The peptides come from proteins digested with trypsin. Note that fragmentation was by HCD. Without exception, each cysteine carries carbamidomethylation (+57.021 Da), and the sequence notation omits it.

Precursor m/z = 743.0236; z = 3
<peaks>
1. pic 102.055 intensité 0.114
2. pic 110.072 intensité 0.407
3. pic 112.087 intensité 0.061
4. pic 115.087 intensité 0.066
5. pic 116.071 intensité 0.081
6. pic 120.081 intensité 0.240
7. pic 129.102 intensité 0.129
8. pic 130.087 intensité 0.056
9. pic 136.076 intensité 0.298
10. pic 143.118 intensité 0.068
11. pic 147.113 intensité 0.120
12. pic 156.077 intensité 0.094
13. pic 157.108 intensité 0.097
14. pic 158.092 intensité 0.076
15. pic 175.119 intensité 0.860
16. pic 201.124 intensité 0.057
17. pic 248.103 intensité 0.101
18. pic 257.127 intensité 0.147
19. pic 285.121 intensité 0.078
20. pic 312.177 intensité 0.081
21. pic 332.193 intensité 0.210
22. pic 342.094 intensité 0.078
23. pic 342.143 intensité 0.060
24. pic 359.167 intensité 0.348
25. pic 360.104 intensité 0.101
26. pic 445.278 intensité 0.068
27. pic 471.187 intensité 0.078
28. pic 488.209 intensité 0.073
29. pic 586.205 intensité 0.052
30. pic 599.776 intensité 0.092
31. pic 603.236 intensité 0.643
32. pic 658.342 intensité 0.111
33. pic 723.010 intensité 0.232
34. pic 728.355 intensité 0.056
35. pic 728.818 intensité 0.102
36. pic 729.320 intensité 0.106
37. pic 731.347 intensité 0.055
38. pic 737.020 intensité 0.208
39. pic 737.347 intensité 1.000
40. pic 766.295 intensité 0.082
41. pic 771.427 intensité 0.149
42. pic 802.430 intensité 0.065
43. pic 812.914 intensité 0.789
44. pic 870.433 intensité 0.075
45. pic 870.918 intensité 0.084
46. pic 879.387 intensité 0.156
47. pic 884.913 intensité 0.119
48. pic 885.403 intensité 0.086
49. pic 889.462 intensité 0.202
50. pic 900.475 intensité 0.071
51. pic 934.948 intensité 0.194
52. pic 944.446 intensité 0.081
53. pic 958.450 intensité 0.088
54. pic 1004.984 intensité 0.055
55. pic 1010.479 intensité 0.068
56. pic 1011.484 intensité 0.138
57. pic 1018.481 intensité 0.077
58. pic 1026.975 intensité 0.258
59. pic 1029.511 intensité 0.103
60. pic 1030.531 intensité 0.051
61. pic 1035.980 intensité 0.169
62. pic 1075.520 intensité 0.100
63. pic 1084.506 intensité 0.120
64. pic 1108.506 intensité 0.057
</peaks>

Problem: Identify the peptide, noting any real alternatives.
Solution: {"RSDEDYLYREELAQFHR": "99%"}

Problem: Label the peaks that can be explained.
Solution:
  737.347 precursor-NH3^3
  175.119 y(1)
  812.914 y(12)^2
  603.236 b(5)
  110.072 immonium H
  359.167 b(3)
  136.076 immonium Y
  1026.975 b(16)^2
  120.081 immonium F
  737.020 precursor-H2O^3
  934.948 y(14)^2
  1035.980 y(16)^2
  879.387 b(7)
  771.427 y(6)
  884.913 b(14)^2
  102.055 immonium E
  658.342 y(5)
  729.320 b(11)^2+i
  1029.511 y(8)
  728.818 b(11)^2
  360.104 int DED
  157.108 y(1)-H2O
  599.776 b(9)^2
  958.450 b(15)^2
  766.295 b(6)
  312.177 y(2)
  342.094 int DED-H2O
  471.187 b(4)-NH3
  158.092 y(1)-NH3
  870.433 y(13)^2
  488.209 b(4)
  900.475 y(7)
  112.087 immonium R-NH3
  342.143 b(3)-NH3
  586.205 b(5)-NH3

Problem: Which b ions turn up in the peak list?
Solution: b3, b4, b5, b6, b7, b9, b11, b14, b15 and b16.

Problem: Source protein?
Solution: NADPH--cytochrome P450 reductase (POR, P16435), residues 568 to 584.

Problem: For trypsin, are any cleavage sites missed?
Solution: 2 skipped, after R1 and R9.

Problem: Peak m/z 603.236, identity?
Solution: mz=603.236; ion=b(5); description=the first 5 residues (RSDED), charge 1+